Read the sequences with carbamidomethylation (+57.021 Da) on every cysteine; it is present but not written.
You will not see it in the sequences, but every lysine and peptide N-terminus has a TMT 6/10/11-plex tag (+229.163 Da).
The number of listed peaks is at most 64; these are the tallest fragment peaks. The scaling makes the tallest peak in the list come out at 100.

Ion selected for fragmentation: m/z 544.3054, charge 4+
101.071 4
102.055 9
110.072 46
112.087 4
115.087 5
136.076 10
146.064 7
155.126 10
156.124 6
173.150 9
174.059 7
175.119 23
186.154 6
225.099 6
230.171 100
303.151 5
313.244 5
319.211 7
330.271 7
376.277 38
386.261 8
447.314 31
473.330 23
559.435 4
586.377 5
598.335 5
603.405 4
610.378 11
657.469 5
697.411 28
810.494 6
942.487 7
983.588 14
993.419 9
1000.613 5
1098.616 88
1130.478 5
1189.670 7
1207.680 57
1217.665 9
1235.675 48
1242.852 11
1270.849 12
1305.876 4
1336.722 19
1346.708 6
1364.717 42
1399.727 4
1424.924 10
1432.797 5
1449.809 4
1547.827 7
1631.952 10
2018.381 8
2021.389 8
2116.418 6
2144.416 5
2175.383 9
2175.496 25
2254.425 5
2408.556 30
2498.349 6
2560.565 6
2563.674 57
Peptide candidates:
  VCHKDHEISYAK (firm, 99%)
PTMs: only the fixed ones; Formula: C88[13C]12H159N22[15N]3O26S; Monoisotopic mass: 2173.1922 Da; Intensity explained: 57%; Backbone bonds with an ion: 8 of 11; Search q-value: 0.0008; Source protein: E3 ubiquitin-protein ligase UBR4 (UBR4, Q5T4S7); Location: 1697-1708; Organism: Homo sapiens; Residues the ladder does not order: V1-K4
Assignments: 376.28: y1+ | 447.31: y2+ | 610.38: y3+ | 697.41: y4+ | 810.49: y5+ | 983.59: b4+ | 1098.62: b5+ | 1235.68: b6+ | 1364.72: b7+ | 1217.67: b6-H2O+ | 1346.71: b7-H2O+ | 598.34: a3+ | 1207.68: a6+ | 1336.72: a7+ | 102.06: immonium E | 110.07: immonium H | 136.08: immonium Y | 230.17: cleaved tag

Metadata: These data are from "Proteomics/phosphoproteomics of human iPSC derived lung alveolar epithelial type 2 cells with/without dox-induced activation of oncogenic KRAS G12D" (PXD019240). Sampled organism(s): Homo sapiens. Experimental condition: strain: iPSC line with NKX2-1 GFP and SFTPC tdTomato reporters; material: iPSC-derived alveolar epithelial type 2 cells; genotype: doxycycline-inducible KRAS G12D in AAVS1; extract: whole proteome; tmt mix: doxycycline vs vehicle. The proteins were cleaved with trypsin. The mass spectrometer used for acquisition was Q Exactive HF-X. Fragments with a clear isotope pattern were recalculated as singly charged ions.